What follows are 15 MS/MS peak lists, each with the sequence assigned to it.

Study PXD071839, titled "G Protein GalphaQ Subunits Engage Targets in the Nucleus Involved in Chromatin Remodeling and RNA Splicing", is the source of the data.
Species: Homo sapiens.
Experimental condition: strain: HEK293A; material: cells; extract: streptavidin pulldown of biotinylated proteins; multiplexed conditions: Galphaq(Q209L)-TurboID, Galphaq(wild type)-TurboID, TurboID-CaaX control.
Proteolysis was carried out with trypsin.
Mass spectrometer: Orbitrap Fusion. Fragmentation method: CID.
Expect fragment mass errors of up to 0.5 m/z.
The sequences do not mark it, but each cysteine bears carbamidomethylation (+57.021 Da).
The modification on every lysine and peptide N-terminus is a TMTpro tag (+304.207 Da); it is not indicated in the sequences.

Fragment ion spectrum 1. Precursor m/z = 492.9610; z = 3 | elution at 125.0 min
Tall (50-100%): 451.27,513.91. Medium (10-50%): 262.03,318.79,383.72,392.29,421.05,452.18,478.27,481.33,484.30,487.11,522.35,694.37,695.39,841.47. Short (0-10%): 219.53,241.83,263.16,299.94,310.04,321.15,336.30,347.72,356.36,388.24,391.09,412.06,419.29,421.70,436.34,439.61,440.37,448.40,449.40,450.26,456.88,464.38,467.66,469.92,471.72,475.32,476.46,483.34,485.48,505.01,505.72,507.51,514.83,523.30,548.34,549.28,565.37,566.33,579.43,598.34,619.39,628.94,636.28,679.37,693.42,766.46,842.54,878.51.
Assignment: FIEFNAK
Confidence: very high, 99%
Next best: n/a
Chemical formula: C58[13C]14H111N11[15N]4O17
Calculated mass: 1475.8633 Da
Precursor mass error: -1.5 ppm
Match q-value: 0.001
Neutral mass: 1475.861 Da
Stretches of unproven order: F1-I2
Peak identities:
b(6)++ 513.91
y(1)+ 451.27
b(3)+ 694.37
b(5)++ 478.27
y(2)+ 522.35
y(4)++ 392.29
y(3)++ 318.79
b(4)++ 421.05
precursor-H2O+++ 487.11
b(3)+ 13C 695.39
b(4)+ 841.47
b(2)+ 565.37
y(2)+ 13C 523.30
y(3)+ 636.28
y(3)-NH3+ 619.39
b(4)+ 13C 842.54
b(2)+ 13C 566.33

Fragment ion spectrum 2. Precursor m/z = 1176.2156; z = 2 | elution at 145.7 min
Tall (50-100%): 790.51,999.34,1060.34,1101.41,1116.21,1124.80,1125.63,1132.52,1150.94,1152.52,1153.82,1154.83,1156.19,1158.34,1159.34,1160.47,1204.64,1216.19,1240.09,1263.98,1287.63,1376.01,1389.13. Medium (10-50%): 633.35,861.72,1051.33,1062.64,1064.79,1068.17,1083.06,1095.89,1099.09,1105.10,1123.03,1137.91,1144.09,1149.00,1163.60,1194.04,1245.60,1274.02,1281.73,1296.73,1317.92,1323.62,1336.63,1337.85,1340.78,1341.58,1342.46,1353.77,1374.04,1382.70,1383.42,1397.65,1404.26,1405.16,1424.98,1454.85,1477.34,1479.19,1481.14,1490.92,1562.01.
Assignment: LVLGLSFSAALNAPIEK
Confidence: high, 90%
Next best: n/a
Chemical formula: C97[13C]14H185N21[15N]4O29
Calculated mass: 2350.4121 Da
Precursor mass error: +1.9 ppm
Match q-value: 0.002
Neutral mass: 2350.417 Da
Stretches of unproven order: L1-F7, S8-N12, P14-K17
Peak identities:
y(4)+ 790.51
b(13)+ 1562.01
y(10)+ 1317.92
y(5)+ or y(14)++ 861.72
b(12)+ 1490.92

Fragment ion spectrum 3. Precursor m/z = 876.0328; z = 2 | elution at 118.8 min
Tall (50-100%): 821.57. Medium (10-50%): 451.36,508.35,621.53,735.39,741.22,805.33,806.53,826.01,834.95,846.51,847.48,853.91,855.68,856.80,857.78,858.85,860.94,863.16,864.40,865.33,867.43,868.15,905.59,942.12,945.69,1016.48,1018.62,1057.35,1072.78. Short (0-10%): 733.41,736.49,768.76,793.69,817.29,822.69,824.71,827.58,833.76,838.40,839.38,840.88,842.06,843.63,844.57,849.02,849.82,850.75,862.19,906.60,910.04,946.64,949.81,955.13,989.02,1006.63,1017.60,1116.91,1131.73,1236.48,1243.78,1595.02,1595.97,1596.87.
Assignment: SNNLIVANLGK
Confidence: very high, 99%
Next best: n/a
Chemical formula: C65[13C]14H137N17[15N]4O22
Calculated mass: 1750.0598 Da
Precursor mass error: -5.0 ppm
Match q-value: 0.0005
Neutral mass: 1750.051 Da
Stretches of unproven order: S1-N3
Peak identities:
b(5)+ 846.51
y(6)+ 905.59
y(5)+ 806.53
b(6)+ 945.69
b(7)+ 1016.48
y(3)+ 621.53
b(5)+ 13C 847.48
y(4)+ 735.39
y(1)+ 451.36
y(7)+ 1018.62
y(2)+ 508.35
b(6)+ 13C 946.64
y(6)+ 13C 906.60
b(4)+ 733.41
b(9)+ 1243.78
y(8)+ 1131.73
b(7)+ 13C 1017.60
y(4)+ 13C 736.49

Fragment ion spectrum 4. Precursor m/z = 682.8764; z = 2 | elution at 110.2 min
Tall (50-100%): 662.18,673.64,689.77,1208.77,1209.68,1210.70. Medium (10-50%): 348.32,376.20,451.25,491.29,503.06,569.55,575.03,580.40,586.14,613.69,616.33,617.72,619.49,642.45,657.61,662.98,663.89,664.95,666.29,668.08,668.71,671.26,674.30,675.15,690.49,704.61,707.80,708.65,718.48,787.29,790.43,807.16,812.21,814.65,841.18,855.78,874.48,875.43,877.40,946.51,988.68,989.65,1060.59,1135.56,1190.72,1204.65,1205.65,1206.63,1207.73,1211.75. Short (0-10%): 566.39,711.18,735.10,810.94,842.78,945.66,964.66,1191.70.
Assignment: WSIVSSPER
Confidence: very high, 99%
Next best: n/a
Chemical formula: C55[13C]7H98N14[15N]2O18
Calculated mass: 1363.7421 Da
Precursor mass error: -2.8 ppm
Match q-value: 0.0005
Neutral mass: 1363.738 Da
Stretches of unproven order: S6-E8
Peak identities:
precursor-H2O++ 673.64
y(8)+ 874.48
b(4)+ 790.43
b(1)+ 491.29
y(6)+ 674.30
b(8)+ 1190.72
b(6)-H2O+ 946.51
b(5)+ 877.40
y(7)+ 787.29
y(8)+ 13C 875.43
y(6)+ 13C 675.15
b(8)+ 13C 1191.70

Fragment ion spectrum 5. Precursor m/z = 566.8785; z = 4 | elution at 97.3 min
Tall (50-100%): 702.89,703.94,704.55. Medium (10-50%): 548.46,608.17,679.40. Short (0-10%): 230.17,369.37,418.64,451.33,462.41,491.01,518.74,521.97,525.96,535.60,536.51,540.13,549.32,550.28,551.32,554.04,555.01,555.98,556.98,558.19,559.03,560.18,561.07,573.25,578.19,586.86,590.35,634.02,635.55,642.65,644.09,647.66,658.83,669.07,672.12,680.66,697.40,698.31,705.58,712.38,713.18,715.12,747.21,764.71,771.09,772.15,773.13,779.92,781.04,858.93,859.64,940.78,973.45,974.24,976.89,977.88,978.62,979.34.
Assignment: KVSFTIKPK
Confidence: high, 90%
Next best: n/a
Chemical formula: C82[13C]28H186N16[15N]8O24
Calculated mass: 2263.4774 Da
Precursor mass error: +3.3 ppm
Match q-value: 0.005
Neutral mass: 2263.485 Da
Stretches of unproven order: K1-V2, S3-K7
Peak identities:
y(2)+ 548.46
y(7)++ 715.12
y(2)+ 13C 549.32
y(1)+ 451.33

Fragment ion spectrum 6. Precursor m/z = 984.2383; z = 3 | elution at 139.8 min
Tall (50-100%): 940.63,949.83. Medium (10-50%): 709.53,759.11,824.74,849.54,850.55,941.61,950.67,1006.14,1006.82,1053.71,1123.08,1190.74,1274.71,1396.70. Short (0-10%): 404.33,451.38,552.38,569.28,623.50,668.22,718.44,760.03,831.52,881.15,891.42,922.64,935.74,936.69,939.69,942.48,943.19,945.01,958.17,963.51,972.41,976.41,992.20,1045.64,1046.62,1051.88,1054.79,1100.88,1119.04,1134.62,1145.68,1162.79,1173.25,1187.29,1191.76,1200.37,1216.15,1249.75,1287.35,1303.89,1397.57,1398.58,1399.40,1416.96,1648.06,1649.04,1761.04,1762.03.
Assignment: VTTGSVPVSMATVIIHIPQYTK
Confidence: very high, 99%
Next best: n/a
Chemical formula: C122[13C]14H226N28[15N]4O37S
Calculated mass: 2949.6858 Da
Precursor mass error: +2.4 ppm
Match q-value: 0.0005
Neutral mass: 2949.693 Da
Stretches of unproven order: G4-V6, P7-V8, S9-A11, P18-Y20
Peak identities:
y(5)+ 940.63
b(16)++ 949.83
y(5)+ 13C 941.61
b(17)++ 1006.14
b(6)+ 849.54
y(7)+ 1190.74
y(6)+ 1053.71
b(14)++ 824.74
y(21)++ 1274.71
b(6)+ 13C 850.55
b(11)++ 668.22
y(7)+ 13C 1191.76
y(16)++ 1051.88
b(12)++ 718.44
b(15)+ 13C 1762.03
b(6)-H2O+ 831.52
y(19)++ 1173.25
b(15)+ 1761.04
y(9)+ 1416.96
y(8)+ 1303.89
b(15)++ 881.15
b(1)+ 404.33
b(14)+ 1648.06
b(20)++ 1200.37
b(14)+ 13C 1649.04
y(5)-H2O+ 922.64
b(8)+ 1045.64
y(2)+ 552.38
y(1)+ 451.38

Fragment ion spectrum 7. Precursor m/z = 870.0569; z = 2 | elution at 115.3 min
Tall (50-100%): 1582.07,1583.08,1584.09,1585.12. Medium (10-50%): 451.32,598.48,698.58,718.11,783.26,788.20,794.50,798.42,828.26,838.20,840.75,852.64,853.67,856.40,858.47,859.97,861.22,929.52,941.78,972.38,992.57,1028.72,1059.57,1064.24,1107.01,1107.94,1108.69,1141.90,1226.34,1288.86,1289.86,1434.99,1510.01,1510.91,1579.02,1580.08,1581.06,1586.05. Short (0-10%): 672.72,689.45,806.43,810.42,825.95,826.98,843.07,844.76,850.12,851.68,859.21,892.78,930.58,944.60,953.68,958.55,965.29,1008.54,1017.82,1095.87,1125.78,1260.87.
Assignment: GKFSLFK
Confidence: high, 90%
Next best: n/a
Chemical formula: C65[13C]21H138N12[15N]6O18
Calculated mass: 1738.0963 Da
Precursor mass error: +1.7 ppm
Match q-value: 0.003
Neutral mass: 1738.099 Da
Stretches of unproven order: none
Peak identities:
precursor-H2O++ 861.22
b(6)+ 1288.86
y(1)+ 451.32
b(5)+ 1141.90
y(2)+ 598.48
b(2)+ 794.50
b(4)+ 1028.72
b(3)+ 941.78
b(6)+ 13C 1289.86
y(4)+ 798.42
y(6)++ 689.45

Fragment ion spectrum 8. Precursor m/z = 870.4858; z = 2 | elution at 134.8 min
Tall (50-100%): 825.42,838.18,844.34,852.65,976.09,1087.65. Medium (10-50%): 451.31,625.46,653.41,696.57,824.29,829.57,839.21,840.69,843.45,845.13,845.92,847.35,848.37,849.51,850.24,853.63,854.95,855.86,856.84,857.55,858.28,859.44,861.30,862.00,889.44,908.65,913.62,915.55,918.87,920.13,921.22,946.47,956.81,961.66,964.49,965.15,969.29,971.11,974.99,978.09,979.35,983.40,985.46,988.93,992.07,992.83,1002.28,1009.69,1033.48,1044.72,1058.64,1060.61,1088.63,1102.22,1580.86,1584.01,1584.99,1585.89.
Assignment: NSFPFFASSK
Confidence: high, 90%
Next best: n/a
Chemical formula: C70[13C]14H124N14[15N]4O21
Calculated mass: 1738.9540 Da
Precursor mass error: +1.8 ppm
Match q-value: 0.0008
Neutral mass: 1738.957 Da
Stretches of unproven order: N1-F3, P4-F5, A7-S9
Peak identities:
y(7)+ 1087.65
precursor-H2O++ 861.30
y(5)+ 843.45
y(3)+ or a(3)+ 625.46
b(3)+ 653.41
b(6)+ 1044.72
y(1)+ 451.31
y(7)+ 13C 1088.63
y(4)+ 696.57

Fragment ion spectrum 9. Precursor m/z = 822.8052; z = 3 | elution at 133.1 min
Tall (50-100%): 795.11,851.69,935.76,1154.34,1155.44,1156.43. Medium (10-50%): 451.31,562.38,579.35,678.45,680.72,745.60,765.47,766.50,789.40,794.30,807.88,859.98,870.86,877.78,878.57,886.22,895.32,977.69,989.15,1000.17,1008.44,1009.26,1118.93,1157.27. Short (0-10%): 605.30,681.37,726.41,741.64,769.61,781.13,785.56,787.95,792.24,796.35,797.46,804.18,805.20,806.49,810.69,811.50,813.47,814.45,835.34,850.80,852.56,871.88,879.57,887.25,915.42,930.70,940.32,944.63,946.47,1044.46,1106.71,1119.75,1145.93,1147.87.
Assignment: YEEAMKEVLSVQK
Confidence: very high, 99%
Next best: n/a
Chemical formula: C92[13C]21H187N19[15N]6O32S
Calculated mass: 2465.4021 Da
Precursor mass error: -3.4 ppm
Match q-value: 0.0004
Neutral mass: 2465.394 Da
Stretches of unproven order: Y1-E2, A4-K6
Peak identities:
y(11)++ 935.76
b(9)++ 851.69
b(8)++ 795.11
b(7)++ 745.60
y(4)+ 765.47
b(10)++ 895.32
y(2)+ 579.35
b(12)++ 1008.44
b(10)-H2O++ 886.22
y(5)+ 878.57
y(1)+ 451.31
y(3)+ 678.45
y(2)-NH3+ 562.38
y(6)+ 977.69
y(4)+ 13C 766.50
y(5)+ 13C 879.57
b(6)++ 681.37
b(11)++ 944.63
b(3)+ 726.41
y(7)+ 1106.71

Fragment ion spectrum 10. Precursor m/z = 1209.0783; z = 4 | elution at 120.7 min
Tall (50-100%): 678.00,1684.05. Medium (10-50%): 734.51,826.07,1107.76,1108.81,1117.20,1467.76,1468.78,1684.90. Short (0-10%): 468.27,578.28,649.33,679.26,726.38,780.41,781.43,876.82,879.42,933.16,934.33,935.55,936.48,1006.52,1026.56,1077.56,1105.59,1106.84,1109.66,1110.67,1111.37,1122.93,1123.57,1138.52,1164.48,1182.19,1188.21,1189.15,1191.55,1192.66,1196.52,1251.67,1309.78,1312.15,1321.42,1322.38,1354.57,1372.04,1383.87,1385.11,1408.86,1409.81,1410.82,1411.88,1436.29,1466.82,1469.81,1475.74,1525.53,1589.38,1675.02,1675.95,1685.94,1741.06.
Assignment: SQEMVM(ox)EQAIPPDSVETPTDSETDGSTPVADFDAPGTTQK
Confidence: high, 85%
Next best: n/a
Chemical formula: C191[13C]14H324N46[15N]4O79S2
Calculated mass: 4832.2665 Da
Precursor mass error: +3.6 ppm
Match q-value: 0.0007
Neutral mass: 4832.284 Da
Stretches of unproven order: S1-E3, E7-A9, P11-V15, E16-T17, P18-D20, S21-T27, P28-A30, D31-D33, P35-K40
Peak identities:
y(30)++ 1684.05
b(9)++ 678.00
b(10)+ 1467.76
b(10)+ 13C 1468.78
b(10)++ 734.51
y(13)++ 826.07
y(6)+ 935.55
b(5)+ 879.42
y(23)++ 1321.42
b(4)+ 780.41
b(3)+ 649.33
b(7)-NH3+ 1138.52
y(25)++ 1436.29
y(10)+ 1383.87
b(6)+ 1026.56
y(6)+ 13C 936.48
b(9)+ 1354.57
y(9)-NH3+ 1251.67
y(7)+ 1006.52
y(20)++ 1164.48

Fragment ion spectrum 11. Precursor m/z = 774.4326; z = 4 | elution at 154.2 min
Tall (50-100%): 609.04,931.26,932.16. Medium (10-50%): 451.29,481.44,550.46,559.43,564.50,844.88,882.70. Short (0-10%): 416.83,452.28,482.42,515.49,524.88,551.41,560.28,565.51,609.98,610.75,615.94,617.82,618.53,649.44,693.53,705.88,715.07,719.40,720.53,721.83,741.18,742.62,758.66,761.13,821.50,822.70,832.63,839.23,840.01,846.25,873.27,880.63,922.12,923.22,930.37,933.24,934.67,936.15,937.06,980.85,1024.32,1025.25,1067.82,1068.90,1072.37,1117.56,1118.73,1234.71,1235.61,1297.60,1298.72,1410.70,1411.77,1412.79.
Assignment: EITAIESSVPCQLLESVLQELK
Confidence: very high, 99%
Next best: n/a
Chemical formula: C124[13C]14H234N28[15N]4O44S
Calculated mass: 3093.7128 Da
Precursor mass error: -3.7 ppm
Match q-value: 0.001
Neutral mass: 3093.701 Da
Stretches of unproven order: E1-A4, S8-V9, C11-V17
Peak identities:
y(13)++ 931.26
y(1)+ 451.29
b(6)++ 481.44
y(2)+ 564.50
b(8)-H2O++ 559.43
y(12)++ 882.70
b(5)+ 832.63
y(15)++ 1024.32
b(4)+ 719.40
y(1)+ 13C 452.28
y(2)+ 13C 565.51
y(3)+ 693.53
b(4)+ 13C 720.53
y(5)+ 934.67
b(9)+ 1234.71
y(16)++ 1067.82
b(9)+ 13C 1235.61
y(4)+ 821.50

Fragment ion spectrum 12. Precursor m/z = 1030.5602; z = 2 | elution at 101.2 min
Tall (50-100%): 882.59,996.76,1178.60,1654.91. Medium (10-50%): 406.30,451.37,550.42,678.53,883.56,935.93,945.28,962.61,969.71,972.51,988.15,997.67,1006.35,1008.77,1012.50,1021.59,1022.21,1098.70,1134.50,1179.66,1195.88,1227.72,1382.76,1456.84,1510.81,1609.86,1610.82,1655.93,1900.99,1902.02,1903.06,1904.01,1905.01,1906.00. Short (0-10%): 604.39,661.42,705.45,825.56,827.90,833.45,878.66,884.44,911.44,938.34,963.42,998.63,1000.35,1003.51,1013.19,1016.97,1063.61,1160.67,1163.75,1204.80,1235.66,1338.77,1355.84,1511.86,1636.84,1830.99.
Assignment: TPTTQETDGFQVK
Confidence: very high, 99%
Next best: n/a
Chemical formula: C78[13C]14H148N18[15N]4O30
Calculated mass: 2059.1083 Da
Precursor mass error: -1.2 ppm
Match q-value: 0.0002
Neutral mass: 2059.106 Da
Stretches of unproven order: P2-T3
Peak identities:
y(5)+ 882.59
b(8)+ 1178.60
y(12)+ 1654.91
y(1)+ 451.37
b(12)+ 1609.86
b(1)+ 406.30
b(6)+ 962.61
precursor-H2O++ 1021.59
y(7)+ 1098.70
y(12)+ 13C 1655.93
b(8)+ 13C 1179.66
b(11)+ 1510.81
y(6)+ 997.67
b(10)+ 1382.76
y(5)+ 13C 883.56
y(2)+ 550.42
y(8)+ 1227.72
b(12)+ 13C 1610.82
y(3)+ 678.53
y(10)+ 1456.84
y(12)++ 827.90
y(3)-NH3+ 661.42
b(5)+ 833.45
b(8)-H2O+ 1160.67
b(6)+ 13C 963.42
y(9)+ 1355.84
b(7)+ 1063.61
y(4)+ 825.56
b(9)+ 1235.66
b(11)+ 13C 1511.86
y(9)-NH3+ 1338.77
y(12)-H2O+ 1636.84
b(3)+ 604.39
y(6)+ 13C 998.63
b(4)+ 705.45

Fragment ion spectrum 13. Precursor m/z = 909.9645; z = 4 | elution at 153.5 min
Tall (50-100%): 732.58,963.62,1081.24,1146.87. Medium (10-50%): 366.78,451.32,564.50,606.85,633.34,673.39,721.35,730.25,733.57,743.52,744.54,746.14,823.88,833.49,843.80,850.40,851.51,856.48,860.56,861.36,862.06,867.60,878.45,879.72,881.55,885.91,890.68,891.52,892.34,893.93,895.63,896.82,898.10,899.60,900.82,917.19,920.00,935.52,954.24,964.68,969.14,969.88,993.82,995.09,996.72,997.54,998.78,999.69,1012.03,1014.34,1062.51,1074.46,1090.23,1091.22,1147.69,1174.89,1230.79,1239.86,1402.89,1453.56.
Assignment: AVSEECSYFLQTLCSVLGEYYTPALK
Confidence: high, 90%
Next best: n/a
Chemical formula: C152[13C]14H256N32[15N]4O50S2
Calculated mass: 3635.8389 Da
Precursor mass error: -2.7 ppm
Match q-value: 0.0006
Neutral mass: 3635.829 Da
Stretches of unproven order: A1-L10, Q11-T12, C14-V16, G18-E19, P23-A24
Peak identities:
y(4)+ 732.58
b(17)++ 1146.87
b(16)-H2O++ 1081.24
b(12)++ 860.56
y(1)+ 451.32
y(4)+ 13C 733.57
y(4)++ 366.78
b(22)++ 1453.56
y(2)+ 564.50
b(4)-H2O+ or y(9)++ 673.39
b(21)++ 1402.89
y(6)+ 996.72
b(19)++ 1239.86
b(8)+ or b(19)-H2O++ 1230.79
y(10)++ 730.25
y(16)++ 1074.46
y(5)+ 833.49
y(6)+ 13C 997.54
b(13)++ 917.19
b(16)++ 1090.23

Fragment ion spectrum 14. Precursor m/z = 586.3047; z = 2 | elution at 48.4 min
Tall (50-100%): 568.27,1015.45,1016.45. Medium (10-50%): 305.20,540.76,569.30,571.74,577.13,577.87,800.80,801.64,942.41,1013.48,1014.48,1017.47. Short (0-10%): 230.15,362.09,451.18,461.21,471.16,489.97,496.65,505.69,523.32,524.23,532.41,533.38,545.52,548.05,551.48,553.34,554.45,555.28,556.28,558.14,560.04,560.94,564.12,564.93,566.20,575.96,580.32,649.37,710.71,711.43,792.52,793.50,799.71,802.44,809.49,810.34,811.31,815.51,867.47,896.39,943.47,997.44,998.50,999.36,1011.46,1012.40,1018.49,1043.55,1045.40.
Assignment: GVSTCSTR
Confidence: high, 85%
Next best: n/a
Chemical formula: C40[13C]7H83N13[15N]2O17S
Calculated mass: 1170.5988 Da
Precursor mass error: -3.3 ppm
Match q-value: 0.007
Neutral mass: 1170.595 Da
Stretches of unproven order: G1-V2, S3-T4
Peak identities:
precursor-H2O++ 577.13
b(2)+ 461.21
b(7)+ 997.44
y(4)+ 523.32
b(5)+ 809.49
b(7)+ 13C 998.50
b(4)+ 649.37
y(6)+ 711.43
b(6)+ 896.39
y(4)+ 13C 524.23

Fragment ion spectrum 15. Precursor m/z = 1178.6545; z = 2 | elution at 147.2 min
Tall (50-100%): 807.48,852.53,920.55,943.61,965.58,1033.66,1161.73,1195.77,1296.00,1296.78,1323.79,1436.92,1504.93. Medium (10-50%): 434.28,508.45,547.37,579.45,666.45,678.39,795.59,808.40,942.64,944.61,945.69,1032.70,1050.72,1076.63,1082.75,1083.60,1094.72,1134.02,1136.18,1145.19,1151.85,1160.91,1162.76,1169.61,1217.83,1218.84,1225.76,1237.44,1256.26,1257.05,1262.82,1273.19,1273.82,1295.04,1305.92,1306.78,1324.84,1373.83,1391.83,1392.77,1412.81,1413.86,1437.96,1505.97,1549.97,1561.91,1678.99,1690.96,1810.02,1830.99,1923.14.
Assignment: EIMEILQTELGESAGK
Confidence: very high, 99%
Next best: n/a
Chemical formula: C90[13C]14H176N20[15N]4O34S
Calculated mass: 2355.2853 Da
Precursor mass error: +3.9 ppm
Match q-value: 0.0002
Neutral mass: 2355.294 Da
Stretches of unproven order: G15-K16
Peak identities:
b(5)+ 920.55
b(6)+ 1033.66
y(6)+ 852.53
y(11)+ 1436.92
b(7)+ 1161.73
y(9)+ 1195.77
b(4)+ 807.48
b(10)+ 1504.93
y(10)+ 1323.79
y(7)+ 965.58
y(8)+ 1094.72
b(12)+ 1690.96
b(9)+ 1391.83
y(4)+ 666.45
b(8)+ 1262.82
y(12)+ 1549.97
y(2)+ 508.45
b(9)-H2O+ 1373.83
precursor-H2O++ 1169.61
b(11)+ 1561.91
y(10)-NH3+ 1306.78
b(1)+ 434.28
b(14)-H2O+ 1830.99
b(2)+ 547.37
y(14)+ 1810.02
b(7)+ 13C 1162.76
b(3)+ 678.39
y(13)+ 1678.99
y(8)-H2O+ 1076.63
y(3)+ 579.45
y(11)+ 13C 1437.96
y(5)+ 795.59
y(15)+ 1923.14
b(9)+ 13C 1392.77
b(10)+ 13C 1505.97
y(10)+ 13C 1324.84
b(4)+ 13C 808.40